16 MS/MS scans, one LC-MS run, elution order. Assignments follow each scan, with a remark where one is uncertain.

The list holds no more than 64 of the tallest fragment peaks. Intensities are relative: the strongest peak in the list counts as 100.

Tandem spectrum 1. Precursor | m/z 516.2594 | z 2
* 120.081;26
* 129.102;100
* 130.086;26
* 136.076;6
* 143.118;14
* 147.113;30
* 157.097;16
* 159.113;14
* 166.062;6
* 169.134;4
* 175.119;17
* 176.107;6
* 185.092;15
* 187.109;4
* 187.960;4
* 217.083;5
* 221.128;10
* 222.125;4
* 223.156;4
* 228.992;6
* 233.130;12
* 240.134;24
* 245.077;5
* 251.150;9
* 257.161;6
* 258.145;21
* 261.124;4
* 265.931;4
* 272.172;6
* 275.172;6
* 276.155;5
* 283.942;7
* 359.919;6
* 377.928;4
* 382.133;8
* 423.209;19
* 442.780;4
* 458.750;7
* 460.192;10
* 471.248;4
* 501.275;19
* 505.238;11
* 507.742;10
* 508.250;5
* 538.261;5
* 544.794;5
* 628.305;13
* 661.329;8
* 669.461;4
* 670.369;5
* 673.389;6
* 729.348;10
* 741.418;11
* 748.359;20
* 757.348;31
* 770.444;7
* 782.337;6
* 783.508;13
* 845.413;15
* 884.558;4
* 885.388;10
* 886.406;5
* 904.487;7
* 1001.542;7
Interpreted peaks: 748.359 y8; 423.209 y9 2+; 175.119 y1; 845.413 y9; 159.113 a2; 505.238 y5; 507.742 precursor-NH3 2+; 661.329 y7; 187.109 b2
Possible identities:
1) SVPSGVGSEGR (confidence 0.85)
Calculated mass: 1030.5043 Da | Intensity explained: 16% | Cleavages seen: 5 of 10 | Measured neutral mass: 1030.504 Da | Order not fixed by the main ion series: S1-V2, G5-V6, G7-G10

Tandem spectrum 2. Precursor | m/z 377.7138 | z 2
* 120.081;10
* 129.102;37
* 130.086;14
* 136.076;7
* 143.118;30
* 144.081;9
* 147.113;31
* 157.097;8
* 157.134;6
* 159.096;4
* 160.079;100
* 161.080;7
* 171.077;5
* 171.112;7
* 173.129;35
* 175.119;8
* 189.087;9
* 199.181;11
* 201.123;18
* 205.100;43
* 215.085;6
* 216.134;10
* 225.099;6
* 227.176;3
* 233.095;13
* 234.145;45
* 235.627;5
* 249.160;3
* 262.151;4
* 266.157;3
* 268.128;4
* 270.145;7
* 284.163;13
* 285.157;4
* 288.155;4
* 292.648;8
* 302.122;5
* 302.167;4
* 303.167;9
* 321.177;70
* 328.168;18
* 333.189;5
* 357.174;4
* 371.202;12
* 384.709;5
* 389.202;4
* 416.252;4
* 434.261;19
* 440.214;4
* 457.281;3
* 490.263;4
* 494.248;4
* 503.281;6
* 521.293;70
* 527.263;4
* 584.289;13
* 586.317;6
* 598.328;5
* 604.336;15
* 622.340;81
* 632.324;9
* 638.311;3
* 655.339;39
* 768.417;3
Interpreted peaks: none made
Possible identities: no peptide assigned
Measured neutral mass: 753.413 Da

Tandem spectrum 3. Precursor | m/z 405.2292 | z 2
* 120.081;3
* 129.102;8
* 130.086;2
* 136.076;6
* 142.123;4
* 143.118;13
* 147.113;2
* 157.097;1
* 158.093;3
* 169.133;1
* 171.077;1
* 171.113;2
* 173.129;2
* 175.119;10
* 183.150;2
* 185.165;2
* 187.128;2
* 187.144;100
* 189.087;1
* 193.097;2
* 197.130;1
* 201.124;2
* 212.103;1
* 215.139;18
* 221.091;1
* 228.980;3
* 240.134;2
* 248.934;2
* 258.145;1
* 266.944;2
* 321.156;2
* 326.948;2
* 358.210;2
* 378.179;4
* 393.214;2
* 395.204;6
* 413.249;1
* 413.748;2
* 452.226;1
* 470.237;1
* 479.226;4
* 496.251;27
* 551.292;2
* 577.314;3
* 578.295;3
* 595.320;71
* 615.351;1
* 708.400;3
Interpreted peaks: 187.144 a2; 595.320 y5; 496.251 y4; 215.139 b2; 175.119 y1; 395.204 y3; 136.076 Y immonium; 378.179 y3-NH3; 479.226 y4-NH3; 577.314 y5-H2O; 578.295 y5-NH3; 158.093 y1-NH3; 708.400 y6; 321.156 y2-NH3; 201.124 int. VT; 173.129 int. VT-CO; 193.097 int. GY-CO; 240.134 int. VTG-H2O; 221.091 int. GY; 258.145 int. VTG; 197.130 b2-H2O
Possible identities:
1) TIVTGYR (confidence 0.90)
Calculated mass: 808.4443 Da | Intensity explained: 81% | Cleavages seen: 5 of 6 | Measured neutral mass: 808.444 Da | Order not fixed by the main ion series: G5-Y6

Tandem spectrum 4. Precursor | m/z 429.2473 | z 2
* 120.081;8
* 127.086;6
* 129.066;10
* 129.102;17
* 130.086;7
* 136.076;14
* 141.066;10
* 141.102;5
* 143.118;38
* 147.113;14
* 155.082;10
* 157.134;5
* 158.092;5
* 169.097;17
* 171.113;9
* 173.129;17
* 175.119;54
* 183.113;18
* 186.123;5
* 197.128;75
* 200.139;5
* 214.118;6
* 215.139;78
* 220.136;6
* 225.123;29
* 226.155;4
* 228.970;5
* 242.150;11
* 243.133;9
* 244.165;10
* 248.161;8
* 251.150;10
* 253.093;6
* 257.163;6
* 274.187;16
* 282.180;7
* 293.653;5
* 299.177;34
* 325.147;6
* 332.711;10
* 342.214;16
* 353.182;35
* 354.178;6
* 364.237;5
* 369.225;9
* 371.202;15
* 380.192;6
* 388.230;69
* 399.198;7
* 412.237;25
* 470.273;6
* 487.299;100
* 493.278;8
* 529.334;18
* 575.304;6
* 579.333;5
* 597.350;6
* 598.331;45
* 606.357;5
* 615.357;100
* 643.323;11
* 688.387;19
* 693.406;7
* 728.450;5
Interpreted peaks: 615.357 y5; 487.299 y4; 215.139 a2; 388.230 y3; 175.119 y1; 598.331 y5-NH3; 353.182 b3-H2O; 225.123 b2-H2O; 274.187 y2; 371.202 y3-NH3; 242.150 int. LQ; 243.133 b2; 214.118 int. VN; 470.273 y4-NH3; 257.163 y2-NH3; 158.092 y1-NH3; 186.123 int. VN-CO
Possible identities:
1) ELQVNVR (confidence 0.98)
Calculated mass: 856.4767 Da | Intensity explained: 51% | Cleavages seen: 5 of 6 | Measured neutral mass: 856.480 Da | Order not fixed by the main ion series: E1-L2

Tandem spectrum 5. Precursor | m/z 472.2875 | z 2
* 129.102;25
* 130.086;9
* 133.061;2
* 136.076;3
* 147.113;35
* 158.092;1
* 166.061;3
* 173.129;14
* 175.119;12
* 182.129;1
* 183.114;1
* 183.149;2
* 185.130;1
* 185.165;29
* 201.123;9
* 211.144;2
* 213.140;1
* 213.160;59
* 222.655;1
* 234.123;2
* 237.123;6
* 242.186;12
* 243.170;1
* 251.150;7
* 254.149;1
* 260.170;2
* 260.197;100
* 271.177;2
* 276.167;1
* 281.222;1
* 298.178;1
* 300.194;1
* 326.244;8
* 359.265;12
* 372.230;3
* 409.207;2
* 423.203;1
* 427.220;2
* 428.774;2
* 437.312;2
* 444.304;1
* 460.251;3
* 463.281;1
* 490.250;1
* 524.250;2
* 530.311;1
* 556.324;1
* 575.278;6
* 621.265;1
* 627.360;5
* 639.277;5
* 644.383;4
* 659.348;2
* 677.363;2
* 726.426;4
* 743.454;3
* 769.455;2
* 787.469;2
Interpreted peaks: 173.129 a2; 175.119 y1; 201.123 b2; 627.360 y5-NH3; 726.426 y6-NH3; 644.383 y5; 372.230 y6 2+; 743.454 y6; 428.774 y7 2+; 769.455 b7; 158.092 y1-NH3; 556.324 y4-NH3; 463.281 precursor-H2O 2+; 300.194 b3; 183.114 b2-H2O; 444.304 y3
Possible identities:
1) SLVAELRR (confidence 0.75)
Measured neutral mass: 942.560 Da
Probably co-isolated: IHPLSEVDTM(+15.99)TR/3 at m/z 472.24, with 251.150 b2; 276.167 y2; 423.203 y3; 524.250 y4; 639.277 y5; 677.363 b6

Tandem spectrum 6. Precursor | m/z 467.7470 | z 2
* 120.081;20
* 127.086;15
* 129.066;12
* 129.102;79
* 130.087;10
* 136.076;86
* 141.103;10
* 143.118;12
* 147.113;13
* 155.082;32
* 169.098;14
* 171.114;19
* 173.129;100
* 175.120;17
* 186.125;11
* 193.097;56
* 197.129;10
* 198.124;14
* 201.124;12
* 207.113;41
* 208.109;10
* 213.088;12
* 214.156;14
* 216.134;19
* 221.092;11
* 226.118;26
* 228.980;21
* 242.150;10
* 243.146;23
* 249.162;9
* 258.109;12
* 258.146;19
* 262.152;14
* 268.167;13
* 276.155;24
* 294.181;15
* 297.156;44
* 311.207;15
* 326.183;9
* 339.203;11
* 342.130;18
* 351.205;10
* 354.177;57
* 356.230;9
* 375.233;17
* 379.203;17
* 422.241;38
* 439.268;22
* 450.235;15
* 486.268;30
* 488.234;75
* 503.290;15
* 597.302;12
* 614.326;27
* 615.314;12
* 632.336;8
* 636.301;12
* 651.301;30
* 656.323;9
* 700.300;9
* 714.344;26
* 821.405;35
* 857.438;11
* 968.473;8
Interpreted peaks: 136.076 Y immonium; 129.102 y1-H2O; 488.234 y4; 821.405 y7; 651.301 y5; 276.155 y2; 258.146 y2-H2O; 171.114 b2; 342.130 int. PDE; 147.113 y1; 143.118 a2; 130.087 y1-NH3
Possible identities:
1) IGIYPDEK (confidence 0.95)
Calculated mass: 933.4807 Da | Intensity explained: 29% | Cleavages seen: 6 of 7 | Measured neutral mass: 933.479 Da | Order not fixed by the main ion series: P5-D6

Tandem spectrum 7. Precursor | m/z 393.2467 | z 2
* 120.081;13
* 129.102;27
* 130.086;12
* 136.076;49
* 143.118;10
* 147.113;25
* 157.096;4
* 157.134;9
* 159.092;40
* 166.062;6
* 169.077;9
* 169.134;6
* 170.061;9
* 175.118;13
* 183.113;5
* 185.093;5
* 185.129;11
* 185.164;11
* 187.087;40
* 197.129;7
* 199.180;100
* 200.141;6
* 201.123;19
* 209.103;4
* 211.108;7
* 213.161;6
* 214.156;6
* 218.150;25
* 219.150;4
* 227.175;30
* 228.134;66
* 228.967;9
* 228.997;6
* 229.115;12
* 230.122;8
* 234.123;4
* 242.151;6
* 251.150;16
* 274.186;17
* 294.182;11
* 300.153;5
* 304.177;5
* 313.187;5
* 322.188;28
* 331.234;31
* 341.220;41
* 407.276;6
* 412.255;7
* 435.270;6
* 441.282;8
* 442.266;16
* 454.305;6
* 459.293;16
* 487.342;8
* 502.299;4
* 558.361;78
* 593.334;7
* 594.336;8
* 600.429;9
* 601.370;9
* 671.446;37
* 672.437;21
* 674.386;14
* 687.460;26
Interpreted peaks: 558.361 y5; 228.134 b2; 341.220 b3; 671.446 y6; 331.234 y3; 129.102 y1-H2O; 147.113 y1; 218.150 y2; 201.123 y2-NH3; 130.086 y1-NH3; 412.255 int. LNLA; 211.108 b2-NH3; 454.305 int. LLNL; 200.141 a2
Possible identities:
1) NLLNLAK (confidence 0.90)
Calculated mass: 784.4807 Da | Intensity explained: 36% | Cleavages seen: 6 of 6 | Measured neutral mass: 784.479 Da | Order not fixed by the main ion series: none

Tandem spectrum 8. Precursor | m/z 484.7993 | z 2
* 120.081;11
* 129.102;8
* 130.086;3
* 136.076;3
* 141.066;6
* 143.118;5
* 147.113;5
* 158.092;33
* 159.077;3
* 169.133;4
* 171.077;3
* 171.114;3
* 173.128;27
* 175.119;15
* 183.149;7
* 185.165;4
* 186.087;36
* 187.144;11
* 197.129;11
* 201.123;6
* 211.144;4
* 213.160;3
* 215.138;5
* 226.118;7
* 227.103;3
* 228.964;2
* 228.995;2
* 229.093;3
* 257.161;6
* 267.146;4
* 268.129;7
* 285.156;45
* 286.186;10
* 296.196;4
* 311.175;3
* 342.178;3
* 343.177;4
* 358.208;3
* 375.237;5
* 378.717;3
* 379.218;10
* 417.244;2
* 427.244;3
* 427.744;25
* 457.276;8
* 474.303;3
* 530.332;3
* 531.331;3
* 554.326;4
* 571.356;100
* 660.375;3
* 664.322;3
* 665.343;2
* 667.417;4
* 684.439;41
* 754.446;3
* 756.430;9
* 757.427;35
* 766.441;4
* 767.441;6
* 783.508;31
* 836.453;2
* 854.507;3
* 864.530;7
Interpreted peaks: 571.356 y5; 285.156 b3; 684.439 y6; 186.087 b2; 158.092 a2; 783.508 y7; 173.128 int. VT-CO; 175.119 y1; 197.129 int. PV; 457.276 y4-NH3; 268.129 b3-NH3; 183.149 int. IP-CO; 257.161 a3; 201.123 int. VT; 143.118 int. AV-CO; 375.237 y3; 169.133 int. PV-CO; 554.326 y5-NH3; 211.144 int. IP; 267.146 b3-H2O; 185.165 int. VI-CO; 296.196 int. PVV; 667.417 y6-NH3; 171.114 int. AV; 358.208 y3-NH3; 213.160 int. VI; 474.303 y4
Possible identities:
1) NAVIPVVTR (confidence 0.95)
Calculated mass: 967.5815 Da | Intensity explained: 66% | Cleavages seen: 6 of 8 | Measured neutral mass: 967.584 Da | Order not fixed by the main ion series: N1-A2, V7-T8

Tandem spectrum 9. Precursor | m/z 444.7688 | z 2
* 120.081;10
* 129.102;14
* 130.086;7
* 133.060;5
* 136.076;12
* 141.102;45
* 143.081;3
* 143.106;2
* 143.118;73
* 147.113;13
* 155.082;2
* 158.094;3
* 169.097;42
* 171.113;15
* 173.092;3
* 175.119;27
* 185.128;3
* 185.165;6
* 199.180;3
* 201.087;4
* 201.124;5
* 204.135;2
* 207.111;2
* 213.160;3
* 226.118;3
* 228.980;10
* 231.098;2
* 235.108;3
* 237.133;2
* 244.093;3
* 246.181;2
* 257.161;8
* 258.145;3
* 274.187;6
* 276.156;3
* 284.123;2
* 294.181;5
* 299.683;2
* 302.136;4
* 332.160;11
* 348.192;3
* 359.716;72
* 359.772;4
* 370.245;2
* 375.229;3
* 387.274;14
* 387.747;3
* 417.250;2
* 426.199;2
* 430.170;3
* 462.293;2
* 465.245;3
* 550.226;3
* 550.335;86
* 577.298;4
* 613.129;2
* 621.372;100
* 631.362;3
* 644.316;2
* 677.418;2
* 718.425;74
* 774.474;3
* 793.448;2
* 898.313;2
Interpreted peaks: 621.372 y5; 550.335 y4; 718.425 y6; 143.118 a2; 359.716 y6 2+; 141.102 int. PA-CO; 169.097 int. PA; 175.119 y1; 171.113 b2; 387.274 y3; 136.076 Y immonium; 332.160 int. PAY; 257.161 y2-NH3; 274.187 y2; 185.165 int. LV-CO; 235.108 int. AY; 158.094 y1-NH3; 213.160 int. LV; 348.192 int. AYL; 370.245 y3-NH3; 207.111 int. AY-CO
Possible identities:
1) GLPAYLVR (confidence 0.95)
Calculated mass: 887.5229 Da | Intensity explained: 79% | Cleavages seen: 6 of 7 | Measured neutral mass: 887.523 Da | Order not fixed by the main ion series: G1-L2

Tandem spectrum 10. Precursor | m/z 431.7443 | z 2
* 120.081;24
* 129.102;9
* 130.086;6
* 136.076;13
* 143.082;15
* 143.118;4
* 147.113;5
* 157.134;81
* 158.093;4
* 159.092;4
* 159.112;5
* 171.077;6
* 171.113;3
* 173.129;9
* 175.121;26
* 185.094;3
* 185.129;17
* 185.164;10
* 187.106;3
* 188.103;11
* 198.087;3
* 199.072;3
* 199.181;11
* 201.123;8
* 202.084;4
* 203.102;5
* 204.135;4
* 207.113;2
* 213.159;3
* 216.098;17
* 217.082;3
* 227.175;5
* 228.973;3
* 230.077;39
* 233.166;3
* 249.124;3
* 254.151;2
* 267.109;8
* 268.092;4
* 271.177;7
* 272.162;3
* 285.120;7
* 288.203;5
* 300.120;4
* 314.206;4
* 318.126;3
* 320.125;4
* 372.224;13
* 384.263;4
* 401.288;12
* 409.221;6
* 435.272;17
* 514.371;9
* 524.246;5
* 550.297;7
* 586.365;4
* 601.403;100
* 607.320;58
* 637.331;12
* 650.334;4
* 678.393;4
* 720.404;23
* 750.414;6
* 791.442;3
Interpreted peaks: 607.320 y5; 175.121 y1; 120.081 F immonium; 720.404 y6; 435.272 y3; 143.082 b2; 271.177 y2-NH3; 550.297 y4; 288.203 y2; 158.093 y1-NH3; 320.125 int. GDF; 791.442 y7
Possible identities:
1) AAIGDFIR (confidence 0.98)
Calculated mass: 861.4709 Da | Intensity explained: 27% | Cleavages seen: 7 of 7 | Measured neutral mass: 861.474 Da | Order not fixed by the main ion series: none

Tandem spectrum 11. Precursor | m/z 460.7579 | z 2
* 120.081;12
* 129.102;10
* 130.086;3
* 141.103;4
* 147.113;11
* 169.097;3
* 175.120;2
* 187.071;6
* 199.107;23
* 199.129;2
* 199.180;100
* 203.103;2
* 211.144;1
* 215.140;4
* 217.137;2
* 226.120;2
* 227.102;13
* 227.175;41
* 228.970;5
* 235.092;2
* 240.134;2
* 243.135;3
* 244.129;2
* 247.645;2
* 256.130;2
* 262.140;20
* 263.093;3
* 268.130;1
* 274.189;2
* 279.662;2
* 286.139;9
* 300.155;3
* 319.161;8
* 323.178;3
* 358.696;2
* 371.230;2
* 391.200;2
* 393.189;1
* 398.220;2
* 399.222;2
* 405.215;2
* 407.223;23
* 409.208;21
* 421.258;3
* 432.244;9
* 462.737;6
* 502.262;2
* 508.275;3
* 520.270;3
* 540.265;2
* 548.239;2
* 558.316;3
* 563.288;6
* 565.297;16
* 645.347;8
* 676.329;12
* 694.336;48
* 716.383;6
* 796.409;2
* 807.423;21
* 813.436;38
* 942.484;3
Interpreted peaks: 199.180 a2; 694.336 y6; 227.175 b2; 409.208 y3; 807.423 y7; 262.140 y2; 565.297 y5; 120.081 F immonium; 676.329 y6-H2O; 147.113 y1; 129.102 y1-H2O; 286.139 int. EGV; 187.071 int. EG; 215.140 int. LE-CO; 300.155 int. LEG; 130.086 y1-NH3; 508.275 y4; 243.135 int. LE; 244.129 y2-H2O; 399.222 int. LEGV; 391.200 y3-H2O; 268.130 int. EGV-H2O
Possible identities:
1) LLEGVFDK (confidence 0.99)
Calculated mass: 919.5015 Da | Intensity explained: 62% | Cleavages seen: 7 of 7 | Measured neutral mass: 919.501 Da | Order not fixed by the main ion series: none
Probably co-isolated: ILIPEPASHFVR/3 at m/z 460.27, with 175.120 y1; 274.189 y2; 421.258 y3; 558.316 y4; 645.347 y5; 716.383 y6; 813.436 y7; 942.484 y8

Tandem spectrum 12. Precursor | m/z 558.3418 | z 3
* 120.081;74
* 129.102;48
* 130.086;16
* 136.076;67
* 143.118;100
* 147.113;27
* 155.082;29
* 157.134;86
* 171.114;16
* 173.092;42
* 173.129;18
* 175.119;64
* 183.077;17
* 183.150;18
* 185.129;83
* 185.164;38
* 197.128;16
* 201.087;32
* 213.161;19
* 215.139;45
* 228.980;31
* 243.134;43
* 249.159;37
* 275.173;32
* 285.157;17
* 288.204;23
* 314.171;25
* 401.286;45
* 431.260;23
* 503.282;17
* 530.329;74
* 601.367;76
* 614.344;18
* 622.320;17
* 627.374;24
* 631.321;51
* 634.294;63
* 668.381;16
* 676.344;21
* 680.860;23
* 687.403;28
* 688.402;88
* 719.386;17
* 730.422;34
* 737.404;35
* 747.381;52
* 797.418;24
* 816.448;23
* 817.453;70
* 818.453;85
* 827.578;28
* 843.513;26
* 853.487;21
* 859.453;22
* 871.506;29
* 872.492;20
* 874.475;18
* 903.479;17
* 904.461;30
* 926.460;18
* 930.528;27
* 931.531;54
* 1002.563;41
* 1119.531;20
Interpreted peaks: 136.076 Y immonium; 634.294 b6; 747.381 b7; 129.102 y1-H2O; 827.578 y8; 147.113 y1; 719.386 a7; 903.479 b9; 130.086 y1-NH3
Possible identities:
1) RAGDYAIVGVAVLLKK (confidence 0.70)
Measured neutral mass: 1672.004 Da
Probably co-isolated: LAIEALEVAGK/2 at m/z 557.33, with 185.129 b2; 275.173 y3; 503.282 y5; 687.403 y7; 816.448 y8

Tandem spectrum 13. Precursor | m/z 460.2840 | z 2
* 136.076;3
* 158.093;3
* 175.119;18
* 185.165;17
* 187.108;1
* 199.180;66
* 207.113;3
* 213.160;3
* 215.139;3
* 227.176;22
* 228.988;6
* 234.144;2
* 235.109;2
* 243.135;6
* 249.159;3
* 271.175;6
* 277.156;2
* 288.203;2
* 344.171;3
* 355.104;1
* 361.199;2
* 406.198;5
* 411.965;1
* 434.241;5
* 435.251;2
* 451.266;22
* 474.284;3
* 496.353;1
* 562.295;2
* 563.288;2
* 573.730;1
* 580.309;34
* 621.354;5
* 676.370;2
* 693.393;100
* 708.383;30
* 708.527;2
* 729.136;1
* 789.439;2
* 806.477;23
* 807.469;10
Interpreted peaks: 693.393 y5; 199.180 a2; 580.309 y4; 806.477 y6; 451.266 y3; 227.176 b2; 175.119 y1; 243.135 int. LE; 271.175 y2-NH3; 434.241 y3-NH3; 406.198 int. LEY; 215.139 int. LE-CO; 158.093 y1-NH3; 136.076 Y immonium; 249.159 int. YL-CO; 676.370 y5-NH3; 277.156 int. YL; 288.203 y2; 562.295 y4-H2O; 563.288 y4-NH3
Possible identities:
1) LLLEYLR (confidence 0.95)
Calculated mass: 918.5539 Da | Intensity explained: 77% | Cleavages seen: 6 of 6 | Measured neutral mass: 918.553 Da | Order not fixed by the main ion series: none

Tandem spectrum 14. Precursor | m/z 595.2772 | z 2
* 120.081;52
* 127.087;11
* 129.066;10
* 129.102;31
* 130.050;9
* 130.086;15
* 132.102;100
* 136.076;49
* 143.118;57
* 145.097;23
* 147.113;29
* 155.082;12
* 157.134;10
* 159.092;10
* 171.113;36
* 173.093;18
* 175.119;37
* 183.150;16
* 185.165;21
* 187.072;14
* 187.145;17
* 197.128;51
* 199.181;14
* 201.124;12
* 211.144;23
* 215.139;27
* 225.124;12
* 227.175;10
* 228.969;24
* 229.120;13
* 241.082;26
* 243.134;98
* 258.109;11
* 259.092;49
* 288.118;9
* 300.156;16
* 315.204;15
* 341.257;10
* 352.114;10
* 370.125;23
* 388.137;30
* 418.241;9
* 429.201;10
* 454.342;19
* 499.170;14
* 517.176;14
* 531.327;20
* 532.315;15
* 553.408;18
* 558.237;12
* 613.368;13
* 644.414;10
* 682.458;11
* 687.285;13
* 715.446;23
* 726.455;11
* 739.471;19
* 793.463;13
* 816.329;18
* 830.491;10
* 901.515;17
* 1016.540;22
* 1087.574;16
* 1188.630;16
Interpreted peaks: 132.102 y1; 243.134 y2-H2O; 143.118 a2; 171.113 b2; 388.137 int. EEE; 370.125 int. EEE-H2O; 816.329 b7; 300.156 b3; 517.176 int. EEEE; 687.285 b6; 558.237 b5; 429.201 b4
Possible identities:
1) AVEEEEELEI (confidence 0.90)
Calculated mass: 1188.5398 Da | Intensity explained: 31% | Cleavages seen: 7 of 9 | Measured neutral mass: 1188.540 Da | Order not fixed by the main ion series: A1-V2, L8-E9

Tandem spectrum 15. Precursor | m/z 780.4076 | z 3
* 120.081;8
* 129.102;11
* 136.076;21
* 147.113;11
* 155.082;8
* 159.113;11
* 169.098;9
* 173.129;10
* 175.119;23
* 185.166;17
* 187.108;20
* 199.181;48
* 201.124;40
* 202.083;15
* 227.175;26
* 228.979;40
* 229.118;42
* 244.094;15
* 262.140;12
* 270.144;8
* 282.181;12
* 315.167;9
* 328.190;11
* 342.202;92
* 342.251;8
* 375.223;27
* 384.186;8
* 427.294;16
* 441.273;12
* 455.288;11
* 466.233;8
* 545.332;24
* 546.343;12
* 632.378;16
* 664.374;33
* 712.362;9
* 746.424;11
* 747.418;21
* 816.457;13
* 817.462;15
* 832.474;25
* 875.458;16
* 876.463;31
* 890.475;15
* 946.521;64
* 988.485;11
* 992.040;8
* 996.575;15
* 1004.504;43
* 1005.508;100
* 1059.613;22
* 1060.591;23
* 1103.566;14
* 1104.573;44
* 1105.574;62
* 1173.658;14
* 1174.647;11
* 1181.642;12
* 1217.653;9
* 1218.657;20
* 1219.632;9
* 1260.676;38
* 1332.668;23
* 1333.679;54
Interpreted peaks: none made
Possible identities: none found
Measured neutral mass: 2338.201 Da
Part of the spectrum fits: LLDLVEENSGLTVR/2 at m/z 779.43, with 175.119 y1; 227.175 b2; 342.202 b3; 455.288 b4; 875.458 y8; 1004.504 y9; 1103.566 y10

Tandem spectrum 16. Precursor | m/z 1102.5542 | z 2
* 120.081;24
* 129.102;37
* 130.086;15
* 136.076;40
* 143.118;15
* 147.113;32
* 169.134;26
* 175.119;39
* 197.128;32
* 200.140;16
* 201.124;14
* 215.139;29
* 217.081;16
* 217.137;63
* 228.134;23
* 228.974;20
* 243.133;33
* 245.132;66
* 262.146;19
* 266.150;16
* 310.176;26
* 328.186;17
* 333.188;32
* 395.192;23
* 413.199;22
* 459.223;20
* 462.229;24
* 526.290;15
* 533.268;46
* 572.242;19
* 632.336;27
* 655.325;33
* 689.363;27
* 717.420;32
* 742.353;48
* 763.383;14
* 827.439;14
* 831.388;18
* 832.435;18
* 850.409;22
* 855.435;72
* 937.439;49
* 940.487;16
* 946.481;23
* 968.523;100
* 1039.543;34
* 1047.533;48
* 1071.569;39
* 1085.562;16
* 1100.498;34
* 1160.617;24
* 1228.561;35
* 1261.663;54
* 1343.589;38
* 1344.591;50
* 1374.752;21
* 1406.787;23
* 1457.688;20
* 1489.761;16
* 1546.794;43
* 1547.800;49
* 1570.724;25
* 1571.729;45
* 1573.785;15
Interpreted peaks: none made
Possible identities: unidentified
Measured neutral mass: 2203.094 Da
Part of the spectrum fits: MLVDSLGDITITNDGATILDK/2 at m/z 1103.07, with 147.113 y1; 245.132 b2; 831.388 b8; 946.481 y9; 1047.533 y10; 1160.617 y11; 1261.663 y12; 1374.752 y13; 1546.794 y15

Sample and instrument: Sample details: organism: Metallosphaera javensis; material: whole cells; treatment: none (host monoculture). Protease for the digest: trypsin. Acquisition: HCD on Orbitrap Exploris 480.